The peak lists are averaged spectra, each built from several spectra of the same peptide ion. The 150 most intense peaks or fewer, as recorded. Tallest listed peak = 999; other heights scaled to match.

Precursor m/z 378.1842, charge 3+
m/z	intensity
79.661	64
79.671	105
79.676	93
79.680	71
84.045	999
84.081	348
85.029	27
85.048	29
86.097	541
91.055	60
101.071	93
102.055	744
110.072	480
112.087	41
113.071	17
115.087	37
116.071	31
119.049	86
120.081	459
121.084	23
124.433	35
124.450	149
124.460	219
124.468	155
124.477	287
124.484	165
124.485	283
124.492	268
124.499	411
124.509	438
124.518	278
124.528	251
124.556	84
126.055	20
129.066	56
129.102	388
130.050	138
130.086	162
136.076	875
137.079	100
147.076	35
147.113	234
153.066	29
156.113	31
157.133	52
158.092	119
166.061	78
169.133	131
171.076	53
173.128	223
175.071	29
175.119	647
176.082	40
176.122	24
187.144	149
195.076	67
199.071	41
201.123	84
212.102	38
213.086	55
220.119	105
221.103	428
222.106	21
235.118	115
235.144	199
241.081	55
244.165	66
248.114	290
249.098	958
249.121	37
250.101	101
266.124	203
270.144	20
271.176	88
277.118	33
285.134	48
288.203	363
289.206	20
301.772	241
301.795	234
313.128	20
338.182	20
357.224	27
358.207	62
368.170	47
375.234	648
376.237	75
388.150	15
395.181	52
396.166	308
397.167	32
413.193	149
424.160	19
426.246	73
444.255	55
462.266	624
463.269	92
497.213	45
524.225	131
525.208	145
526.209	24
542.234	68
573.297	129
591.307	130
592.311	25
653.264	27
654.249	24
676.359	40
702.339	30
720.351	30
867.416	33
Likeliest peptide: QHFEESSLR
P(correct): 99%
Other candidates: -
Chemical formula: C48H73N15O17
Explained intensity: 51%
Bonds covered: 7 of 8
Source protein: Type I restriction enzyme EcoKI endonuclease subunit (hsdR, P08956)
Residues: 1050-1058
Identified fragments: immonium E-H2O (84.045), immonium E-H2O iso1 (85.048), immonium L/I (86.097), a(1) (101.071), immonium E (102.055), immonium H (110.072), immonium R-NH3 (112.087), immonium F (120.081), immonium F iso1 (121.084), y(1)-NH3 (158.092), y(1) (175.119), y(1) iso1 (176.122), b(2)-H2O (248.114), b(2)-NH3 (249.098), b(2)-H2O iso1 (249.121), b(2)-NH3 iso1 (250.101), b(2) (266.124), y(2)-NH3 (271.176), y(2) (288.203), y(2) iso1 (289.206), y(3)-H2O (357.224), y(3)-NH3 (358.207), y(3) (375.234), y(3) iso1 (376.237), b(3)-H2O (395.181), b(3)-NH3 (396.166), b(3)-NH3 iso1 (397.167), b(3) (413.193), y(4)-H2O (444.255), y(4) (462.266), y(4) iso1 (463.269), b(4)-H2O (524.225), b(4)-NH3 (525.208), b(4)-NH3 iso1 (526.209), b(4) (542.234), y(5)-H2O (573.297), y(5) (591.307), y(5) iso1 (592.311), b(5)-H2O (653.264), b(5)-NH3 (654.249), y(6)-H2O (702.339), y(6) (720.351), y(7) (867.416)

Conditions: Source organism: Escherichia coli. Fragmentation type: HCD.